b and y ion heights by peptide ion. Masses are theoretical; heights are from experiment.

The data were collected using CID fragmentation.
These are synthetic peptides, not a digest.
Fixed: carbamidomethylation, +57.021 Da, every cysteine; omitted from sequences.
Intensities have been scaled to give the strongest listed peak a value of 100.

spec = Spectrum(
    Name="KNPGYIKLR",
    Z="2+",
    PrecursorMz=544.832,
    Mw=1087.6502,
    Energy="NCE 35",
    mass=[175.12,199.11,243.15,265.19,288.20,337.19,340.20,346.73,375.24,397.22,401.23,416.30,423.76,457.78,480.78,529.38,560.28,673.37,692.45,749.47,801.46,846.52,914.55,960.56],
    rel=[9.3,2.2,13.8,1.1,9.8,1.4,2.2,2.2,9.1,4.3,8.2,8.8,26.6,1.9,60.3,24.8,3.8,5.6,10.0,8.8,3.4,100.0,5.5,17.2],
    ann=["y1","b4++","b2","y4++","y2","b6++","b3","y5++","y6++","b4","b7++","y3","y7++","b8++","y8++","y4","b5","b6","y5","y6","b7","y7","b8","y8"]
)

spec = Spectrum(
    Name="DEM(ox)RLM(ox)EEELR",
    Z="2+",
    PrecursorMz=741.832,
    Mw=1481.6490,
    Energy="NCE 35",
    mass=[245.08,288.20,331.15,338.17,392.11,404.67,417.25,468.23,469.19,533.71,546.28,546.29,548.21,598.23,619.80,654.78,661.30,675.33,684.32,808.33,822.37,935.45,937.38,1066.42,1091.55,1195.46,1308.54],
    rel=[0.4,48.1,0.1,0.1,0.4,0.2,12.0,0.8,0.4,0.4,23.9,23.9,3.0,1.6,79.2,1.4,3.1,21.1,100.0,2.6,5.0,6.4,12.0,8.0,0.2,34.5,5.1],
    ann=["b2","y2","b5++","y5++","b3","b6++","y3","y7++","b7++","b8++","y8++","y4","b4","b9++","y9++","b10++","b5","y5","y10++","b6","y6","y7","b7","b8","y8","b9","b10"]
)

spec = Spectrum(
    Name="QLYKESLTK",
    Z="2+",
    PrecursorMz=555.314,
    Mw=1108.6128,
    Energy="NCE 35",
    mass=[242.15,248.16,267.16,353.21,361.24,375.20,405.21,434.74,448.28,482.26,491.28,533.31,577.32,662.35,705.41,749.38,862.47,868.48,963.51,981.56],
    rel=[19.4,30.2,6.3,8.3,27.4,3.2,11.7,28.4,47.2,20.3,14.9,7.6,44.5,6.3,35.2,29.3,4.8,100.0,54.6,11.4],
    ann=["b2","y2","b4++","y6++","y3","b6++","b3","y7++","y4","b8++","y8++","b4","y5","b5","y6","b6","b7","y7","b8","y8"]
)

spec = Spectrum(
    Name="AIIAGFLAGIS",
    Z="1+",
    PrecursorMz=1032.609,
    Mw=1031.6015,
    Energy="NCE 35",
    mass=[298.21,347.19,369.25,426.27,460.28,573.34,607.34,664.37,686.42,735.40,757.46,814.48,848.49,927.57,961.57],
    rel=[0.1,0.2,0.1,0.3,2.0,4.6,0.4,0.6,6.3,1.4,14.0,54.7,1.2,100.0,0.1],
    ann=["b3","y4","b4","b5","y5","b6","y6","y7","b7","y8","b8","b9","y9","b10","y10"]
)

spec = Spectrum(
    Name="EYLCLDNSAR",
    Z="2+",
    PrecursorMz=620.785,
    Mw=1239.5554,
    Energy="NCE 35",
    mass=[175.12,246.16,293.11,333.19,338.17,406.20,418.19,447.23,474.73,556.26,562.26,566.23,675.34,679.31,794.34,835.37,908.38,948.46,995.41,1066.45,1111.52],
    rel=[2.5,11.7,17.1,18.2,0.8,10.9,32.0,34.4,79.9,6.4,100.0,11.3,92.7,8.3,5.5,98.2,3.9,34.8,3.8,3.9,1.4],
    ann=["y1","y2","b2","y3","y6++","b3","y7++","y4","y8++","y9++","y5","b4","y6","b5","b6","y7","b7","y8","b8","b9","y9"]
)

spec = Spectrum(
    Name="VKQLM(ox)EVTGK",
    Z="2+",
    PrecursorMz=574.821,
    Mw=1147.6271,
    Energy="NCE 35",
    mass=[204.13,228.17,267.15,305.18,340.67,356.23,373.20,397.21,404.25,422.73,461.24,469.31,473.26,525.29,533.29,616.35,680.33,745.39,793.41,844.46,921.47,945.51,1002.53,1049.57],
    rel=[8.6,19.6,0.9,15.3,0.8,12.4,0.9,0.3,11.0,0.4,3.0,5.4,0.3,45.9,11.6,8.4,19.2,8.1,38.4,20.8,100.0,15.7,8.3,1.1],
    ann=["y2","b2","y5++","y3","y6++","b3","b6++","y7++","y4","b7++","y8++","b4","b8++","y9++","y5","b5","y6","b6","y7","b7","y8","b8","b9","y9"]
)

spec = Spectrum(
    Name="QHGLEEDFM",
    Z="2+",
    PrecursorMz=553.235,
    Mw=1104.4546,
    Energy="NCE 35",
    mass=[266.12,283.14,297.13,323.15,347.66,405.17,412.15,436.23,478.71,489.21,541.20,565.27,670.24,694.32,783.32,809.34,840.34,956.41,977.40],
    rel=[0.1,0.1,2.3,0.1,0.1,0.5,0.4,0.3,4.2,0.9,0.6,0.6,0.3,100.0,0.1,2.6,0.2,4.4,0.1],
    ann=["b2","b5++","y2","b3","b6++","b7++","y3","b4","b8++","y8++","y4","b5","y5","b6","y6","b7","y7","b8","y8"]
)

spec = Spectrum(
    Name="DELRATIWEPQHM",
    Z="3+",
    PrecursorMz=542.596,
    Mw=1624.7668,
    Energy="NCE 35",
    mass=[208.09,245.08,256.62,257.63,287.12,321.14,343.68,358.16,400.22,414.18,415.18,470.72,493.26,512.23,514.26,521.24,556.76,557.78,585.30,606.31,634.81,641.27,670.34,686.35,691.36,799.43,827.35,940.43,985.51,1041.48,1114.55],
    rel=[0.2,5.0,17.6,1.6,5.0,4.2,4.3,1.4,12.5,59.8,9.5,13.9,35.2,100.0,10.4,9.9,1.0,29.5,2.1,1.1,2.9,25.0,3.9,15.5,20.7,52.6,31.1,2.6,7.8,0.1,7.3],
    ann=["y3++","b2","y4++","b4++","y2","y5++","b6++","b3","b7++","y6++","y3","y7++","b8++","y4","b4","y8++","y9++","b9++","b5","b10++","y10++","y5","b11++","b6","y11++","b7","y6","y7","b8","y8","b9"]
)

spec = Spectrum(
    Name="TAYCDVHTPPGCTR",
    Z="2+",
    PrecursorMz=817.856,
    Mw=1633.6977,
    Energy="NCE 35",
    mass=[276.17,424.17,474.70,493.22,570.27,590.27,600.26,611.21,650.28,687.32,710.28,731.81,788.37,847.34,925.43,948.39,1024.50,1045.44,1139.53,1199.52,1299.56],
    rel=[3.4,1.3,0.9,2.0,1.9,3.9,0.5,8.5,5.0,100.0,3.9,9.1,21.9,10.2,16.4,54.8,12.0,0.9,5.2,0.9,1.2],
    ann=["y2","b7++","b8++","y4","y10++","y5","b11++","b5","y11++","y6","b6","y12++","y7","b7","y8","b8","y9","b9","y10","b11","y11"]
)

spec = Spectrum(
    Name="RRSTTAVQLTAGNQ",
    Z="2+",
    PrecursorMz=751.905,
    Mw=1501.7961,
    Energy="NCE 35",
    mass=[261.12,313.21,318.14,386.72,389.18,400.24,450.75,490.23,501.29,507.30,557.82,593.34,602.34,603.31,621.85,673.37,678.87,731.37,772.44,830.44,900.50,901.47,1002.52,1013.59,1103.57,1114.63,1185.67,1190.60,1242.69,1346.70,1356.73],
    rel=[3.5,5.9,3.7,3.4,5.7,1.3,16.9,11.7,2.6,10.8,20.1,18.3,3.4,10.8,19.0,5.2,100.0,13.5,6.9,3.2,8.3,3.4,1.0,4.6,1.4,1.1,2.5,1.2,1.9,4.7,3.0],
    ann=["y2","b2","y3","b7++","y4","b3","b8++","y5","b4","b9++","b10++","b11++","b5","y6","b12++","b6","b13++","y7","b7","y8","b8","y9","y10","b9","y11","b10","b11","y12","b12","y13","b13"]
)

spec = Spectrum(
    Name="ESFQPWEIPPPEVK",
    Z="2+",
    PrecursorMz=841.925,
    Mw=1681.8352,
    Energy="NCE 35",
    mass=[246.18,364.15,375.22,390.24,472.28,492.21,569.33,589.26,596.32,660.35,666.38,733.89,775.34,777.40,779.47,904.38,908.51,1017.47,1094.59,1114.52,1191.64,1211.57,1308.63,1319.70,1437.67,1466.77,1536.74],
    rel=[0.3,0.9,0.2,0.1,1.4,5.9,5.5,0.4,6.6,3.1,100.0,3.9,1.7,0.7,10.9,5.3,3.2,44.0,1.6,2.3,40.6,0.5,0.2,1.1,0.8,0.1,0.9],
    ann=["y2","b3","y3","y7++","y4","b4","y5","b5","y10++","y11++","y6","y12++","b6","y13++","y7","b7","y8","b8","y9","b9","y10","b10","b11","y11","b12","y12","b13"]
)

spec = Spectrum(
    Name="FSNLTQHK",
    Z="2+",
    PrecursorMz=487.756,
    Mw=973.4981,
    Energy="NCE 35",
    mass=[147.11,235.11,257.14,284.17,349.15,370.71,412.23,414.22,462.23,513.28,563.28,626.36,691.34,740.40,827.44,828.40],
    rel=[21.6,22.8,4.8,22.1,26.9,100.0,30.5,98.5,24.4,88.6,7.5,43.4,10.1,77.3,38.1,70.9],
    ann=["y1","b2","y4++","y2","b3","y6++","y3","y7++","b4","y4","b5","y5","b6","y6","y7","b7"]
)

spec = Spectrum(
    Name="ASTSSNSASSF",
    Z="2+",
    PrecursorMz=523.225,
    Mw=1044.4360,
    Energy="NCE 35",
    mass=[159.08,166.09,253.12,260.12,340.15,347.16,411.19,434.19,498.22,548.23,612.26,635.26,699.29,706.30,786.33,793.33,880.36,887.37,974.41],
    rel=[4.2,100.0,83.5,7.5,39.8,12.2,22.5,21.4,51.7,24.4,40.4,12.1,10.4,21.2,9.0,80.0,72.4,2.3,0.7],
    ann=["b2","y1","y2","b3","y3","b4","y4","b5","y5","b6","y6","b7","y7","b8","y8","b9","b10","y9","y10"]
)

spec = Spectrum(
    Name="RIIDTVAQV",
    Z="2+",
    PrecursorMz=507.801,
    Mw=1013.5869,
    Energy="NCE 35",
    mass=[246.14,270.19,300.18,317.18,349.71,383.28,385.23,416.25,449.26,517.30,599.35,632.33,698.42,745.41,769.46,858.49,897.52],
    rel=[16.5,1.2,10.5,16.2,12.0,7.2,91.4,2.9,100.0,0.9,8.3,3.0,87.6,0.6,44.9,0.1,17.1],
    ann=["y2","b2","b5++","y3","b6++","b3","b7++","y4","b8++","y5","b5","y6","b6","y7","b7","y8","b8"]
)